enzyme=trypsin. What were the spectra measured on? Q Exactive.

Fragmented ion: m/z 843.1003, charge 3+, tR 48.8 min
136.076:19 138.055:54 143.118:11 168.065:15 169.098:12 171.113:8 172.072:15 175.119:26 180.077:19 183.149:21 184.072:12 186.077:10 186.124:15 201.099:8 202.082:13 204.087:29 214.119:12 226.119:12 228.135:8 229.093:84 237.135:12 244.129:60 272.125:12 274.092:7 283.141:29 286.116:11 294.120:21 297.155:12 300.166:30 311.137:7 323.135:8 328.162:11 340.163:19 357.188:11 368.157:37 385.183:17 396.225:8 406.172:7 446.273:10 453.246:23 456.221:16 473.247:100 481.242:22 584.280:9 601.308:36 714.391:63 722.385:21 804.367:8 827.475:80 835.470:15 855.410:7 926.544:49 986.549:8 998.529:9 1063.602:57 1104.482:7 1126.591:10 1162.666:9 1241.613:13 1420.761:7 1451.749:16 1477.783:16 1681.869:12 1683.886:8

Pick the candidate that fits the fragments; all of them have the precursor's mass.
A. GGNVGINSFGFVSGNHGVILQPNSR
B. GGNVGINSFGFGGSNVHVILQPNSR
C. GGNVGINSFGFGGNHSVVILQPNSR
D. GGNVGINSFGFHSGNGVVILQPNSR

GGNVGINSFGFGGSNVHVILQPNSR, choice B.

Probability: 99%
Peak identities: int(GI-28) at 143.118 | int(GI) at 171.113 | int(GN) at 172.072 | y_1 at 175.119 | int(NS-18) at 184.072 | int(NV-28) at 186.124 | a_3 at 201.099 | int(NS) at 202.082 | int(NV) at 214.119 | int(QP) at 226.119 | int(IN) at 228.135 | b_3 at 229.093 | int(VH) at 237.135 | a_4 at 300.166 | b_4-17 at 311.137 | b_4 at 328.162 | int(QPN) at 340.163 | a_5 at 357.188 | b_5-17 at 368.157 | b_5 at 385.183 | int(NSFG) at 406.172 | int(LQPN) at 453.246 | y_4-17 at 456.221 | y_4 at 473.247 | b_6-17 at 481.242 | y_5-17 at 584.280 | y_5 at 601.308 | y_6 at 714.391 | y_7 at 827.475 | y_8 at 926.544 | y_9 at 1063.602 | y_10 at 1162.666 | y_13 at 1420.761 | y_14 at 1477.783 | y_16 at 1681.869